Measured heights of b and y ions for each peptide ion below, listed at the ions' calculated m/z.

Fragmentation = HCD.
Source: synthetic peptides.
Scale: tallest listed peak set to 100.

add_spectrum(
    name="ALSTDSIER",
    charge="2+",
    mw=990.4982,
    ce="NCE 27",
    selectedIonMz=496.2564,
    peak_mz=np.array([175.119,185.128,272.160,304.162,360.680,373.208,404.196,417.246,460.738,488.235,504.278,619.305,720.352,807.384,920.468]),
    height=np.array([3.01,29.13,4.54,2.11,1.15,0.51,2.29,1.88,1.54,0.51,11.59,17.00,17.64,100.00,1.09]),
    annotation=["y1","b2","b3","y2","y6(2+)","b4","y7(2+)","y3","y8(2+)","b5","y4","y5","y6","y7","y8"]
)

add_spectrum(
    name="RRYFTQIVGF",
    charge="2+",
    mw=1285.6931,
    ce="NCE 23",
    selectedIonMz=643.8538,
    peak_mz=np.array([166.086,223.108,313.210,322.176,426.727,483.269,532.804,561.314]),
    height=np.array([13.42,18.27,8.05,13.43,10.50,36.11,100.00,44.75]),
    annotation=["y1","y2","b2","y3","b6(2+)","b7(2+)","b8(2+)","b9(2+)"]
)

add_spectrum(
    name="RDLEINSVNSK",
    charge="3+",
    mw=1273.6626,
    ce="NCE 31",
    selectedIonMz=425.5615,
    peak_mz=np.array([147.113,234.145,272.135,348.188,381.211,385.219,447.256,514.262,534.288,627.346,648.331,741.389,761.415]),
    height=np.array([9.31,10.78,16.37,25.07,2.51,31.10,9.84,100.00,20.95,16.13,20.32,4.94,2.84]),
    annotation=["y1","y2","b2","y3","y7(2+)","b3","y4","b4","y5","b5","y6","b6","y7"]
)

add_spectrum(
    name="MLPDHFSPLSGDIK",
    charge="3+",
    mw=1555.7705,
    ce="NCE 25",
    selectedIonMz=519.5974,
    peak_mz=np.array([147.113,245.132,260.197,365.211,463.215,550.790,608.304,632.361,656.830,713.372,729.414,816.446,828.371,963.515]),
    height=np.array([4.53,12.61,9.04,4.18,0.60,11.85,3.09,0.77,100.00,11.77,9.06,6.35,2.59,4.31]),
    annotation=["y1","b2","y2","y7(2+)","b8(2+)","y10(2+)","y11(2+)","y6","y12(2+)","y13(2+)","y7","y8","b7","y9"]
)

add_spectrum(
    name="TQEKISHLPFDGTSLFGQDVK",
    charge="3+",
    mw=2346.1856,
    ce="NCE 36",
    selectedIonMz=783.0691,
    peak_mz=np.array([147.113,230.114,246.181,359.156,361.208,546.288,600.335,693.357,705.849,762.391,806.441,824.426,893.473,937.510,994.520,1051.542,1166.569,1313.637,1410.690]),
    height=np.array([100.00,94.97,60.79,25.05,19.87,63.72,28.25,54.15,17.94,19.59,34.59,51.12,55.42,62.35,24.54,46.83,68.51,32.96,41.99]),
    annotation=["y1","b2","y2","b3","y3","y5","b5","y6","y13(2+)","y14(2+)","y7","b7","y8","b8","y9","y10","y11","y12","y13"]
)

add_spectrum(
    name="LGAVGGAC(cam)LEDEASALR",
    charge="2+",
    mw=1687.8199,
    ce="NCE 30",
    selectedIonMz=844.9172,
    peak_mz=np.array([171.113,175.119,242.150,288.203,341.218,446.272,517.309,582.272,646.352,724.346,761.379,890.421,1003.505,1163.536,1234.573,1291.595,1348.616,1447.685]),
    height=np.array([37.26,23.11,89.84,7.18,10.24,15.10,12.00,7.26,23.21,12.92,23.67,34.13,29.52,46.48,18.58,32.47,100.00,8.26]),
    annotation=["b2","y1","b3","y2","b4","y4","y5","y10(2+)","y6","y14(2+)","y7","y8","y9","y10","y11","y12","y13","y14"]
)

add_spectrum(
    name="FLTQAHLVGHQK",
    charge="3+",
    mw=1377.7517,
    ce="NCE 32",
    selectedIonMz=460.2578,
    peak_mz=np.array([147.113,261.160,275.171,406.227,409.735,412.230,445.254,469.252,509.283,559.807,568.320,616.349,681.404,818.463,889.500]),
    height=np.array([16.78,16.42,10.63,1.65,11.13,6.10,19.32,20.17,7.80,100.00,21.79,32.18,16.96,13.39,13.93]),
    annotation=["y1","b2","y2","b7(2+)","y7(2+)","y3","y8(2+)","y4","y9(2+)","y10(2+)","y5","y11(2+)","y6","y7","y8"]
)